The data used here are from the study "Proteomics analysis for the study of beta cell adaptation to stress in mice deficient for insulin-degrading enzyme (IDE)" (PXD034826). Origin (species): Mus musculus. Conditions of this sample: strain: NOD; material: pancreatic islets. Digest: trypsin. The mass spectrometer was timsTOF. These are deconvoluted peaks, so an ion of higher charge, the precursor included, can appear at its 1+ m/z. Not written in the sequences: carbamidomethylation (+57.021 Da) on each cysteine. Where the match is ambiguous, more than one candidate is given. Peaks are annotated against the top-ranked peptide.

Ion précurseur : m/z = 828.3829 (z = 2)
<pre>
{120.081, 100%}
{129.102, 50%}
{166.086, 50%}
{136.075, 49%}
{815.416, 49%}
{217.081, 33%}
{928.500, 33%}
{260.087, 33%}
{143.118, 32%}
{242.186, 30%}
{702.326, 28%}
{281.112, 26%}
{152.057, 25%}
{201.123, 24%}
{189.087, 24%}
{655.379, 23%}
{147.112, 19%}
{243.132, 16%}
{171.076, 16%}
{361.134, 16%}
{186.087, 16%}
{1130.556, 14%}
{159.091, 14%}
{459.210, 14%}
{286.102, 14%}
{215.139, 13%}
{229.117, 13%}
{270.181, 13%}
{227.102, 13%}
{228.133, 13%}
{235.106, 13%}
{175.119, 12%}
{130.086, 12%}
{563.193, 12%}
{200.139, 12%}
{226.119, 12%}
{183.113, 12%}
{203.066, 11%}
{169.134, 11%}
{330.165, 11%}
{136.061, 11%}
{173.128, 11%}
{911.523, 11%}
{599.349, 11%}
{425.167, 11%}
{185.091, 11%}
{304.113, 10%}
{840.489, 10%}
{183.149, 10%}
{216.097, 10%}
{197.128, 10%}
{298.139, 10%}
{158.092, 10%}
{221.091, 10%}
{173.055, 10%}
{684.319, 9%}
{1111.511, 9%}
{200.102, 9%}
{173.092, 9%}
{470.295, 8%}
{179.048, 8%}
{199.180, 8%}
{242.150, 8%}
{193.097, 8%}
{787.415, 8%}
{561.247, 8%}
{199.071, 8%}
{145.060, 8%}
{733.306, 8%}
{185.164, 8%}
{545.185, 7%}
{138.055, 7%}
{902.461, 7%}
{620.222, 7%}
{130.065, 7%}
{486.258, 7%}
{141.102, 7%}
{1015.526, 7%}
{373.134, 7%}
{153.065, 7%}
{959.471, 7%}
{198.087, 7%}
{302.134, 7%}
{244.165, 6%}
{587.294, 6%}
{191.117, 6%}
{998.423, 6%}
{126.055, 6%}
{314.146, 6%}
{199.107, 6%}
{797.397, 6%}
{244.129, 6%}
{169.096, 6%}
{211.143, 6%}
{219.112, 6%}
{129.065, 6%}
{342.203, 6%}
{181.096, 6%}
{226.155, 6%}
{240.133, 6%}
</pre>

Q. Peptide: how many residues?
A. Length: 15 residues.

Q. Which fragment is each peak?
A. y1 +F at 166.086, y2 +D at 281.112, y4 +SG at 425.167, b2 +TD at 217.081, b3 +L at 330.165, b4 +E at 459.210, b5 +K at 587.294, b6 +D at 702.326, b7 +I at 815.416, b8 +I at 928.500, b9 +S at 1015.526, b10 +D at 1130.556, b2-H2O at 199.071, b6-H2O at 684.319, b7-H2O at 797.397, a2 at 189.087, a7 at 787.415, internal SGD at 260.087, internal SDT-H2O at 286.102, internal SDT at 304.113, internal DII at 342.203, internal DTSG at 361.134, internal KDII at 470.295, internal DLEK at 486.258, imm(F) at 120.081

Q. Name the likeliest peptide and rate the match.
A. TDLEKDIISDTSGDF [very high]

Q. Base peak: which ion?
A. The identity of the m/z 120.081 peak is imm(F): the immonium ion of phenylalanine.